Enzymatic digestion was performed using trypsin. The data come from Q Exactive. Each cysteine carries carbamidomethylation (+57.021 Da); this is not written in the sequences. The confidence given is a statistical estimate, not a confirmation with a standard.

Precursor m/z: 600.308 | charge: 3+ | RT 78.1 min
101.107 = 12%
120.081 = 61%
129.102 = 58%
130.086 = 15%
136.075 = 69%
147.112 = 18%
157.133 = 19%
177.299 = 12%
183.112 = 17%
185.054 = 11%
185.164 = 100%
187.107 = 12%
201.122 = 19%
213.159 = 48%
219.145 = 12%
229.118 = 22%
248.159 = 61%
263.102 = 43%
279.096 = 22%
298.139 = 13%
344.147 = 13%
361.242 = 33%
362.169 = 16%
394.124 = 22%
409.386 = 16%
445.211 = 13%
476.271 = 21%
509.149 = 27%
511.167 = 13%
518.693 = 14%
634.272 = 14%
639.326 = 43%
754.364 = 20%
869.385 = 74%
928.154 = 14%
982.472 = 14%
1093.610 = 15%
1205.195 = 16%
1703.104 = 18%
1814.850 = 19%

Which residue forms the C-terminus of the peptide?
K, that is, lysine.

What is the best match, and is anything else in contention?
#1 LVFDVTAALDDYDLTK	0.99

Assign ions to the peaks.
101.11 (Imm-K), 120.08 (Imm-F), 129.10 (y1-H2O), 130.09 (y1-NH3), 136.08 (Imm-Y), 147.11 (y1), 183.11 (int VT-H2O), 185.16 (a2), 201.12 (int VT), 213.16 (b2), 229.12 (int LD), 248.16 (y2), 263.10 (int FD), 279.10 (int DY), 344.15 (int LDD), 361.24 (y3), 362.17 (int VFD), 394.12 (int DDY), 476.27 (y4), 509.15 (int DDYD), 639.33 (y5), 754.36 (y6), 869.39 (y7), 982.47 (y8)

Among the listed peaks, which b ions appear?
b2.

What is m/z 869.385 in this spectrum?
What appears at m/z 869.385 is y7, namely the last 7 residues (DDYDLTK), charge 1+.